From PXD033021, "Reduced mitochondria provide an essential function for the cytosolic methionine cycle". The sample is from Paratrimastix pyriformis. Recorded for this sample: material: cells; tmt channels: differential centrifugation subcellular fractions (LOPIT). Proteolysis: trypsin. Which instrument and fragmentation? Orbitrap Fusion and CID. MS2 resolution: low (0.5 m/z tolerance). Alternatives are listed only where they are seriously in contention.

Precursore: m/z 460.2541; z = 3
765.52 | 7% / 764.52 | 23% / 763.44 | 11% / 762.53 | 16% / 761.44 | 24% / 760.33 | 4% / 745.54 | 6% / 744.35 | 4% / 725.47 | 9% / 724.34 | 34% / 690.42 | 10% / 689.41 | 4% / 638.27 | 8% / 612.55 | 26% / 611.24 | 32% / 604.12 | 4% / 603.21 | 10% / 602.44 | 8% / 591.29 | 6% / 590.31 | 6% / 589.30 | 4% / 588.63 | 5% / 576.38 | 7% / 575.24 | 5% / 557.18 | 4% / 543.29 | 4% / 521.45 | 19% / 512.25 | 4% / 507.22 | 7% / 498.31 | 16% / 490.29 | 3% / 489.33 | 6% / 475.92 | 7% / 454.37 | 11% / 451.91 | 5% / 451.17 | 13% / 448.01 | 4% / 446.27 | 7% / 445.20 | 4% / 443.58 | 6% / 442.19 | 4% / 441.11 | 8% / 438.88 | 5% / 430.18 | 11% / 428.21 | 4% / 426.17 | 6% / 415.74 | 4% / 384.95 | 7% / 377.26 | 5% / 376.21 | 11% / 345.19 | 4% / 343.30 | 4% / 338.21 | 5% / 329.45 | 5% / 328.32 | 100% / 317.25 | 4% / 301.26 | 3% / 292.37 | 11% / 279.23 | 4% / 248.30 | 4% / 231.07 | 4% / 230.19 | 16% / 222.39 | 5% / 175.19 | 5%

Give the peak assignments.
175.19 [y1]; 338.21 [y2]; 498.31 [y3]; 611.24 [y4]; 724.34 [y5]; 328.32 [b4++]; 521.45 [b7++]; 603.21 [b8++]; 376.21 [b5-NH3++ or b5-H2O++]; 454.37 [parent-H2O+++]; 725.47 [y5 isotope]

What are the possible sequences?
(tmt)-GRPDLLC(cam)YR
Est. probability: 99%

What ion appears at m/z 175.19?
The signal at m/z 175.19 is annotated y1: the last residue (R), charge 1+.

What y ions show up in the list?
y1, y2, y3, y4 and y5.